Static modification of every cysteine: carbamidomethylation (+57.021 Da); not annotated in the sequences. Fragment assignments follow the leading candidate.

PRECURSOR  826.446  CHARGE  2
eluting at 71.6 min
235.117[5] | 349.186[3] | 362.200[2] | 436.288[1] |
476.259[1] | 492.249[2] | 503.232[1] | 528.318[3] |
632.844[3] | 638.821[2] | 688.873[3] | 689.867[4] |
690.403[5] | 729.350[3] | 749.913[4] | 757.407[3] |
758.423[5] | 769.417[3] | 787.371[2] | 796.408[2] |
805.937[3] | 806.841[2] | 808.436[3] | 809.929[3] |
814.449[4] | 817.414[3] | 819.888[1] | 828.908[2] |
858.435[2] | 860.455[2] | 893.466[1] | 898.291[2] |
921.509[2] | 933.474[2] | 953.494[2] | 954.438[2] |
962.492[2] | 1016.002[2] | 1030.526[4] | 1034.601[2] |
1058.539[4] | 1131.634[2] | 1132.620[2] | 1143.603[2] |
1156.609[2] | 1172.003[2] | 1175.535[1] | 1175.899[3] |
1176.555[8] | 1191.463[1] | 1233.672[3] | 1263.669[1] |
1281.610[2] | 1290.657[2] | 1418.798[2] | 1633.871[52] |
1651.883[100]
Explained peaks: 235.12 (b2); 362.20 (y3); 492.25 (y4-NH3); 503.23 (b5-H2O); 921.51 (y8); 1030.53 (b10); 1131.63 (y10); 1143.60 (b11); 1290.66 (b12)
Possible peptides:
1. HPNATPIALDIFNTK (good)
Monoisotopic mass: 1650.8730 Da
Intensity explained: 8%
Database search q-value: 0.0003
Organism: Flavobacterium johnsoniae
Measured neutral mass: 1650.877 Da
Residues the ladder does not order: H1-P2, N3-T5, P6-I7, A8-D10, N13-K15

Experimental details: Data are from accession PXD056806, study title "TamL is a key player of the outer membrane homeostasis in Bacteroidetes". The biological material was derived from Flavobacterium johnsoniae. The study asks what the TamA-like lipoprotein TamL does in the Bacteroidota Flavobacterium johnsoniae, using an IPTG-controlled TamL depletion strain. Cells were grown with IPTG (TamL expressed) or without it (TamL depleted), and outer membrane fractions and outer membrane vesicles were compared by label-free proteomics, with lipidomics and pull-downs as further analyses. The sample: medium: CYE medium. Peptides were produced with trypsin as the protease. Tandem mass spectra were obtained on timsTOF Pro.